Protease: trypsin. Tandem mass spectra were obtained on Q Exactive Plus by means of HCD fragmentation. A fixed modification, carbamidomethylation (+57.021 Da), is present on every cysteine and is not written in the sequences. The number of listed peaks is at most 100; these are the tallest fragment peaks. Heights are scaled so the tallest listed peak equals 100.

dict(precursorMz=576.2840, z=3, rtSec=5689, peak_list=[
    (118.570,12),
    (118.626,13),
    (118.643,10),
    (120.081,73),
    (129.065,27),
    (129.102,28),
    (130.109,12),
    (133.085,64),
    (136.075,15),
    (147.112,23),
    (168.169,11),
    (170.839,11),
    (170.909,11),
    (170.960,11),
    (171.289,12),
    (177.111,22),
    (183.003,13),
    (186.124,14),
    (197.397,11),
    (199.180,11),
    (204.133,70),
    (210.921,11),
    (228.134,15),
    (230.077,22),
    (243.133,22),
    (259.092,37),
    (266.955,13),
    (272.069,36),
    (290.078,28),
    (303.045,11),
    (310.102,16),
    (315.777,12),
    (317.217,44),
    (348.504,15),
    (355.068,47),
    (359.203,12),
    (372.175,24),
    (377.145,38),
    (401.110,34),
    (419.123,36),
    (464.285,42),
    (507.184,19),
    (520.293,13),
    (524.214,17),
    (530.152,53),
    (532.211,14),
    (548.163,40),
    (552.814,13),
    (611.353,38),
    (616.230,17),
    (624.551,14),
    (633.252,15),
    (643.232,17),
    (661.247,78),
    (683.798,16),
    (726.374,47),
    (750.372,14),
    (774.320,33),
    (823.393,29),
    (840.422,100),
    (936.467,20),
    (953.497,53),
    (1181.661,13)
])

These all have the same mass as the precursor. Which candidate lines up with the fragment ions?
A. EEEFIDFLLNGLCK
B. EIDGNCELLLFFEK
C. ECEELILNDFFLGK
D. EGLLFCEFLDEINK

C (ECEELILNDFFLGK). Matches (b and y ions) = 2 for A, 2 for B, 13 for C and 1 for D.

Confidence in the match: high
Peaks accounted for:
120.081 → imm F
129.102 → y1-H2O
147.112 → y1
186.124 → y2-H2O
204.133 → y2
228.134 → int LN
230.077 → int ND
243.133 → int EL
259.092 → int EE
272.069 → b2-H2O
290.078 → b2
317.217 → y3
372.175 → int EEL
377.145 → int NDF
401.110 → b3-H2O
419.123 → b3
464.285 → y4
524.214 → int NDFF
530.152 → b4-H2O
548.163 → b4
611.353 → y5
633.252 → a5
643.232 → b5-H2O
661.247 → b5
726.374 → y6
774.320 → b6
823.393 → y7-NH3
840.422 → y7
936.467 → y8-NH3
953.497 → y8